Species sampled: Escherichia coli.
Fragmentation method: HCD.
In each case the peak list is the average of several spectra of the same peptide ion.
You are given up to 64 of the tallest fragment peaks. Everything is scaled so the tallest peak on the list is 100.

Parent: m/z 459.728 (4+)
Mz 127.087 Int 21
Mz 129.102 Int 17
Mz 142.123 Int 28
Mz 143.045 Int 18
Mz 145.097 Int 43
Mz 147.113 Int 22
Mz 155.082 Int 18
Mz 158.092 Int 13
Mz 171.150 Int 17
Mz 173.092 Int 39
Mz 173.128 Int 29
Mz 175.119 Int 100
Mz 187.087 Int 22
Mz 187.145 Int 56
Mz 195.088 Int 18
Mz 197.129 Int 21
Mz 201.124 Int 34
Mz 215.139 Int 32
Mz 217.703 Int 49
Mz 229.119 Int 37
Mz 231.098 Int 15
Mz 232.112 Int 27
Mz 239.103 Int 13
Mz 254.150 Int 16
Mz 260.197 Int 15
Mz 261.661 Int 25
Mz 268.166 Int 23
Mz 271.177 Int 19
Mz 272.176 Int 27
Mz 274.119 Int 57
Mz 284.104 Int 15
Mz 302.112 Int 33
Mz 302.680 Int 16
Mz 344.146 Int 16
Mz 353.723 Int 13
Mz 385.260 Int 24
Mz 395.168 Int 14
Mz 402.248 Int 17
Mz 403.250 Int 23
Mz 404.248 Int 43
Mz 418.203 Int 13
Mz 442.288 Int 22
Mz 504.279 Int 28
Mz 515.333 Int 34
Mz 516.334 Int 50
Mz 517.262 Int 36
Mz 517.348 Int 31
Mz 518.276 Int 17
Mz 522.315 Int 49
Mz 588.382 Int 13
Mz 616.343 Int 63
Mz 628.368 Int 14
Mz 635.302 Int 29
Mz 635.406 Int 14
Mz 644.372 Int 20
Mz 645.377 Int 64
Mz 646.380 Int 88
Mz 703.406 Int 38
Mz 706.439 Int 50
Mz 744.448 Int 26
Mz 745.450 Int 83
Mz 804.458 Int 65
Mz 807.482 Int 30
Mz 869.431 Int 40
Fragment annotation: 175.119 [y1]; 504.279 [y4]; 869.431 [y7]; 158.092 [y1-NH3]; 518.276 [y9-H2O 2+]
Rank 1: TC[Carbamidomethyl]VVGHEALPHMVTER
Confidence: fairly confident
Other candidates: n/a
PTMs: carbamidomethylation on C2
Monoisotopic mass: 1834.8818 Da
Order not fixed by the main ion series: T1-L9, P10-M12, V13-E15